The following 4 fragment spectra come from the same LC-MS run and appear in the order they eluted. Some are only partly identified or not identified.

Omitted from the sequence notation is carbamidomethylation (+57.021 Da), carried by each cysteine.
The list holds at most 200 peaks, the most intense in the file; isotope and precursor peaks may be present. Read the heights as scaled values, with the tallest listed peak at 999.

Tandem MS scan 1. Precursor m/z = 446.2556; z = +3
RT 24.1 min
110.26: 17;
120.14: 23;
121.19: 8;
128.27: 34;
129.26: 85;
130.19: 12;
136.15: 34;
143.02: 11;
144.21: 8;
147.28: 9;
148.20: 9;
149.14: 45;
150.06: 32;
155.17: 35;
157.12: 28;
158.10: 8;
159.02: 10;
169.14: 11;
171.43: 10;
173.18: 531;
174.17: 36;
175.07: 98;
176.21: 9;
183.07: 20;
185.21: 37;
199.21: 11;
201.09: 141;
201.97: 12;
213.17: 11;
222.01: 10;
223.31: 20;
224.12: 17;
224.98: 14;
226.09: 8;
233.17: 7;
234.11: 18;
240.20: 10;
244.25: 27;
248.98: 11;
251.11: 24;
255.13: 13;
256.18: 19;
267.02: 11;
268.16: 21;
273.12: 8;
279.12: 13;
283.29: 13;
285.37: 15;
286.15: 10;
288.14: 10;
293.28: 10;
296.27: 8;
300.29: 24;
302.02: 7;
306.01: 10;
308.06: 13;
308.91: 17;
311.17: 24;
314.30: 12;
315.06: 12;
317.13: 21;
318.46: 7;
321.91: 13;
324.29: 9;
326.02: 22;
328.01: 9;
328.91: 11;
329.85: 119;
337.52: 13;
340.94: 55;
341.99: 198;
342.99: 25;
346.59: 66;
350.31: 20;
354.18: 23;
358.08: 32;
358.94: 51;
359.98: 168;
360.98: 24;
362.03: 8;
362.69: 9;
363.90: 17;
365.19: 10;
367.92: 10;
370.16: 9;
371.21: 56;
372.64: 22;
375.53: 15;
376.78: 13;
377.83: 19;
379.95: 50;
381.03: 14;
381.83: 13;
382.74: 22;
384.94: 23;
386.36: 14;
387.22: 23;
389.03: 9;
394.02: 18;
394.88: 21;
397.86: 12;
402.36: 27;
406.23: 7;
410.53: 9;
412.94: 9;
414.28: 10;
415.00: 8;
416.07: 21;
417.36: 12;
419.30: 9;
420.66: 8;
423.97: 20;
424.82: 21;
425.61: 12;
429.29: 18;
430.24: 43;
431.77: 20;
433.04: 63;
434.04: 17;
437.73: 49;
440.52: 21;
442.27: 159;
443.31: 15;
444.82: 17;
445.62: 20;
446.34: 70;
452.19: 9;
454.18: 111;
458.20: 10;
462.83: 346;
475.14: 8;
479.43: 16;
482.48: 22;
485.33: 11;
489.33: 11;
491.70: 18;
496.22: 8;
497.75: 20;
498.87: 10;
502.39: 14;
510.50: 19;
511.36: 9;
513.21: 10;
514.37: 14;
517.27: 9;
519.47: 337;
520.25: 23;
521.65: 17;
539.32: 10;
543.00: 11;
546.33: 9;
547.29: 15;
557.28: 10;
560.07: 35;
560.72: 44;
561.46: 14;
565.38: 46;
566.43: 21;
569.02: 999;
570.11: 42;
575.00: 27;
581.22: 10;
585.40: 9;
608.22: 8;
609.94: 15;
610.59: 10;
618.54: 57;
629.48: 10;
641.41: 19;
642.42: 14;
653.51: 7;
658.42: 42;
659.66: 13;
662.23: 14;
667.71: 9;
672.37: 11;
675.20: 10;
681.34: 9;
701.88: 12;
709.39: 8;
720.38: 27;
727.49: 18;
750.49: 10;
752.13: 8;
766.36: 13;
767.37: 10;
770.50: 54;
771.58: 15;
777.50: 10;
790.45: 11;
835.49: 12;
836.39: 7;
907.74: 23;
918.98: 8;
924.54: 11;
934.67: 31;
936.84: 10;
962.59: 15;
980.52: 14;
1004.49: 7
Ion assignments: 569.02 is y9^2, 173.18 is a2, 462.83 is y7^2, 519.47 is y8^2, 201.09 is b2, 329.85 is y5^2, 454.18 is y7-NH3^2 or y7-H2O^2, 175.07 is y1, 618.54 is y10^2, 371.21 is y3, 658.42 is y5, 157.12 is y1-H2O, 300.29 is b3
What it could be:
1. TVVLHEMRPVR (0.98)
Formula: C58H101N19O15S | Observed mass: 1335.745 Da

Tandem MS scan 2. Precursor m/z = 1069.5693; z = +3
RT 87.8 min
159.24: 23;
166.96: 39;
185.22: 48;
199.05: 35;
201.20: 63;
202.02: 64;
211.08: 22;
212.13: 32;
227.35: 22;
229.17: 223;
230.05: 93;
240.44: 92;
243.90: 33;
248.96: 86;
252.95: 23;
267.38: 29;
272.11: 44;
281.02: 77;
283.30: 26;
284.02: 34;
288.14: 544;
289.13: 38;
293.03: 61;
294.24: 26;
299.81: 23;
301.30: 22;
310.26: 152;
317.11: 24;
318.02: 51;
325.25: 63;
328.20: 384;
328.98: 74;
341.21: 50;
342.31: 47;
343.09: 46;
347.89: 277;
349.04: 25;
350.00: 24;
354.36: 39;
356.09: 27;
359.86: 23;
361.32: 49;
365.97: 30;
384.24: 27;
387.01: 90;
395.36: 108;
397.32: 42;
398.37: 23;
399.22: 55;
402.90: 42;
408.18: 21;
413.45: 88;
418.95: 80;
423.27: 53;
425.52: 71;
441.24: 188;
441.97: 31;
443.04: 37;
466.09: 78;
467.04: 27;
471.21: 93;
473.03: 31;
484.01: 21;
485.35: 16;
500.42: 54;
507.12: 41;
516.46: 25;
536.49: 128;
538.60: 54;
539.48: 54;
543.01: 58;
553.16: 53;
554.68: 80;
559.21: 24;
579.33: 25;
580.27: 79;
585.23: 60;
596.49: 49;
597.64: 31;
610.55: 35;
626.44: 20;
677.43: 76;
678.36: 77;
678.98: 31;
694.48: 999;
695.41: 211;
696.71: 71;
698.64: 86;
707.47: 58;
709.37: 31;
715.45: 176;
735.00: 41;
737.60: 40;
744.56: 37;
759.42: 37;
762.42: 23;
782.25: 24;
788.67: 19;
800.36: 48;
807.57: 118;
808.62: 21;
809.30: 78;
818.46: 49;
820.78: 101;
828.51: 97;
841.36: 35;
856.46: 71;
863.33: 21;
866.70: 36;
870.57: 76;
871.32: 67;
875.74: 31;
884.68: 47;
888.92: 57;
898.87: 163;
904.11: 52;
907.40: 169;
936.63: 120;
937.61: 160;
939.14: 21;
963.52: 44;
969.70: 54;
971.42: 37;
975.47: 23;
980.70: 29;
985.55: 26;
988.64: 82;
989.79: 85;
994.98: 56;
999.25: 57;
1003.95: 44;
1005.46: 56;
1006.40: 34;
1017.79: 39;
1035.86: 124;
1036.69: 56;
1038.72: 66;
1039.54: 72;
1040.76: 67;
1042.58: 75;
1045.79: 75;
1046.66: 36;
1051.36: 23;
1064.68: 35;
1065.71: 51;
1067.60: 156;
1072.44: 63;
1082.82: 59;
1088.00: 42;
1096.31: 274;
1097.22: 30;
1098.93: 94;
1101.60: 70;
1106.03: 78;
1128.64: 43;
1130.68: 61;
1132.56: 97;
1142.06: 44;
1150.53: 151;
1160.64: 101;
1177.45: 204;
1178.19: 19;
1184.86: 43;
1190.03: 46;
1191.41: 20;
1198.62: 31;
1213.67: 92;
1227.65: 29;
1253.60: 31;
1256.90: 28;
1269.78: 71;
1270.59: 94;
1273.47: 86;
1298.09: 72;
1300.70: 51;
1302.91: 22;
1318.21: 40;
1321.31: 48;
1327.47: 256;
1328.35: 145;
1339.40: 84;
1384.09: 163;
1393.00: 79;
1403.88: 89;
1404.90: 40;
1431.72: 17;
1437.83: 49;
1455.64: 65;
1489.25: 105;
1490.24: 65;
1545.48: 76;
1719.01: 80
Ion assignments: none
What it could be: unknown
Observed mass: 3205.686 Da

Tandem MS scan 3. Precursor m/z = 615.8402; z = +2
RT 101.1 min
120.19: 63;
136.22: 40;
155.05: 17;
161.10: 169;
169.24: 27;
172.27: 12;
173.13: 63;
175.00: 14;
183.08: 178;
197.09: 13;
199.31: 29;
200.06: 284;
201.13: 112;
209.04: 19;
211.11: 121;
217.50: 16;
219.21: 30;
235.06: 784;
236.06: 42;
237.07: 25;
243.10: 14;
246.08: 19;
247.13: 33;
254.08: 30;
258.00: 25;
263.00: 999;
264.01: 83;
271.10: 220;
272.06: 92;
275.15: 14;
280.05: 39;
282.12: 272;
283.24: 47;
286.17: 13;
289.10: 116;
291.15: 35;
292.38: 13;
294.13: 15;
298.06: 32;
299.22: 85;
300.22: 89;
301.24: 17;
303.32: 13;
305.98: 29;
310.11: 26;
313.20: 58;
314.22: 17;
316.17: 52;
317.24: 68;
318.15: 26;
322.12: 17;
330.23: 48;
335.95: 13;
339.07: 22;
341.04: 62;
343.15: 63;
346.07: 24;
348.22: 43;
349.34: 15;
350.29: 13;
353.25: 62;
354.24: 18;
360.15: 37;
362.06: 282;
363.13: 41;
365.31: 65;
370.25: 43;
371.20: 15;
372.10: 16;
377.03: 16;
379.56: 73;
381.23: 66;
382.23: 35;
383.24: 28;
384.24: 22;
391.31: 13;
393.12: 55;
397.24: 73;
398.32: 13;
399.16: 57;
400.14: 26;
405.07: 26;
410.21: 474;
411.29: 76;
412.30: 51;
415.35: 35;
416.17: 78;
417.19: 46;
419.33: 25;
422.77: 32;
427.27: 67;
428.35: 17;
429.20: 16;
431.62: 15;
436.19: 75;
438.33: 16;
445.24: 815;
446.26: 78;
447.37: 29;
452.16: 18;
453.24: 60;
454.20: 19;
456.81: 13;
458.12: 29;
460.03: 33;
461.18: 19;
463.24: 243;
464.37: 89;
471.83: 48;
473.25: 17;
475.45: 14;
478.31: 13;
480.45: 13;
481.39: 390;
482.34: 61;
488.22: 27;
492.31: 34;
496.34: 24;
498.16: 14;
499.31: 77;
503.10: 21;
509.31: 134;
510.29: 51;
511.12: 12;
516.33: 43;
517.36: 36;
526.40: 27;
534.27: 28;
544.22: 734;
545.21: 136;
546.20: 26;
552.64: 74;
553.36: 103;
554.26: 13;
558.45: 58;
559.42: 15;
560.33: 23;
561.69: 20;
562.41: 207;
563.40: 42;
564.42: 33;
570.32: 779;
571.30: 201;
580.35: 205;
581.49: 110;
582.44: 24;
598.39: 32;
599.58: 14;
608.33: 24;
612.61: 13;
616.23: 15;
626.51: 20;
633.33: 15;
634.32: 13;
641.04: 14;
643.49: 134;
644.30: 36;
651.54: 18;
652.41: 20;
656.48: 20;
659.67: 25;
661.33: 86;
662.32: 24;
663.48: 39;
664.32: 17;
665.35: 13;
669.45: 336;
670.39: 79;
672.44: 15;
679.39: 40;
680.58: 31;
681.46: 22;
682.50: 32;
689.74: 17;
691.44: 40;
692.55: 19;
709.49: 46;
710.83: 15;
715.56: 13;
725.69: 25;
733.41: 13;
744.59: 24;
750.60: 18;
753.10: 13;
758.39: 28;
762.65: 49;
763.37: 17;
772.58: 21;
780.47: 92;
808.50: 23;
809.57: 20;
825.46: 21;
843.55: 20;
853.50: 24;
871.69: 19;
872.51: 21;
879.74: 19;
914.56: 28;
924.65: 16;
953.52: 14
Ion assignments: none
What it could be: not identified
Observed mass: 1229.666 Da

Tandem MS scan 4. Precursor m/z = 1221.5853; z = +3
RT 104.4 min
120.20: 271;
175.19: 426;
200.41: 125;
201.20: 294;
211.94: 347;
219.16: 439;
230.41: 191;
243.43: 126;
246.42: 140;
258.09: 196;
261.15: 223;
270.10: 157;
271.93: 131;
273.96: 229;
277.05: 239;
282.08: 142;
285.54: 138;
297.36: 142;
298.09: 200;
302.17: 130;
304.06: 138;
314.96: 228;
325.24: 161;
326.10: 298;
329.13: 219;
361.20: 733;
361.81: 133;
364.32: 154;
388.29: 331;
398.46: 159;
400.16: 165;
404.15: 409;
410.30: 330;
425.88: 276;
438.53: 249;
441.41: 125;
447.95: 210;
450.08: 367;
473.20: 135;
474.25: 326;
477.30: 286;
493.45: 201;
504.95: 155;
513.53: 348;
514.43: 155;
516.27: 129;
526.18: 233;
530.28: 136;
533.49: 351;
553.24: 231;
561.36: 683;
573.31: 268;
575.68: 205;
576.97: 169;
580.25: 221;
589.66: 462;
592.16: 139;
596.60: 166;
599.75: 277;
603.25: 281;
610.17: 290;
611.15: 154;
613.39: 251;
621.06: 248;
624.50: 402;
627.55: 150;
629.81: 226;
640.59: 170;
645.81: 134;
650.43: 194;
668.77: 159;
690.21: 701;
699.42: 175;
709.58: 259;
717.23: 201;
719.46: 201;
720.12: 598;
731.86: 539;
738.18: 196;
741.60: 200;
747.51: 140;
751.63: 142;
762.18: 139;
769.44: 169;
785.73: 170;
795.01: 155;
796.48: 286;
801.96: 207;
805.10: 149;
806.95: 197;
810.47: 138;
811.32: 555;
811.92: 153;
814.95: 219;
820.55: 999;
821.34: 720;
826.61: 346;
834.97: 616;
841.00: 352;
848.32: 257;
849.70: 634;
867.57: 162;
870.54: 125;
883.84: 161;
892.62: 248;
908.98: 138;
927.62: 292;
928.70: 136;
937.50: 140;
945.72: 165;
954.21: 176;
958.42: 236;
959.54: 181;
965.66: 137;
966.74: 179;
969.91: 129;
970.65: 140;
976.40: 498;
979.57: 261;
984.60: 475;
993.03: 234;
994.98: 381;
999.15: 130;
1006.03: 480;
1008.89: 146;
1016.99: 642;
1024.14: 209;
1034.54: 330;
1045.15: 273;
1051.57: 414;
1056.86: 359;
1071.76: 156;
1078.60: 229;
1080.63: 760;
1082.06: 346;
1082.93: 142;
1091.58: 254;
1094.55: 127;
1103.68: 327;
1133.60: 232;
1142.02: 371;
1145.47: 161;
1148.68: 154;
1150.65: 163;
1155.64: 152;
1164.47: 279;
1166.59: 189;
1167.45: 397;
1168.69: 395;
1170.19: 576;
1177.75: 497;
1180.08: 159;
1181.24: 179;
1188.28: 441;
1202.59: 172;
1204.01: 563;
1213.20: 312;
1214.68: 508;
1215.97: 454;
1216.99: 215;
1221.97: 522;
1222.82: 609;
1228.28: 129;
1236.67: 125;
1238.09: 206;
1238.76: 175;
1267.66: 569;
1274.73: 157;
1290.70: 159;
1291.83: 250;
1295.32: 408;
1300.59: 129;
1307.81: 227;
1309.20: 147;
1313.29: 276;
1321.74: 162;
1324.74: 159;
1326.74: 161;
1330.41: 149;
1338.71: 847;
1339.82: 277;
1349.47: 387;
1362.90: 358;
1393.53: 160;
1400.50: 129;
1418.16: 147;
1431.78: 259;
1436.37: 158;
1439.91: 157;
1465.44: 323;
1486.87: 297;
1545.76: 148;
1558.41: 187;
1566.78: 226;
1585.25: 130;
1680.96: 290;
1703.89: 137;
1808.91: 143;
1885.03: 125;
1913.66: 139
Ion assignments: 820.55 is y15^2, 1338.71 is y12, 361.20 is y3, 690.21 is y6, 561.36 is y5, 1267.66 is y11, 1177.75 is b10, 589.66 is b10^2, 1215.97 is p-H2O^3, 175.19 is y1, 1051.57 is y9, 474.25 is y4, 201.20 is b2, 796.48 is b6, 1339.82 is y12 isotope, 120.20 is immonium F, 1566.78 is b13, 719.46 is b12^2, 650.43 is b5-NH3, 1166.59 is y10, 1290.70 is b11, 364.32 is b3, 304.06 is y2
What it could be:
1. SLYFREPNGILFEIATDGPGFATDETMESLGER (0.90)
Formula: C162H244N40O55S | Observed mass: 3661.734 Da

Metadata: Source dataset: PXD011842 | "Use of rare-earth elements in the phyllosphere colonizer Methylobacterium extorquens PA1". Sampled organism(s): Methylorubrum extorquens PA1. The sample: strain: PA1; material: bacterial cells. For digestion, trypsin was used. MS2 spectra: HCD, acquired on Orbitrap Fusion. MS2 resolution: low (0.5 m/z tolerance).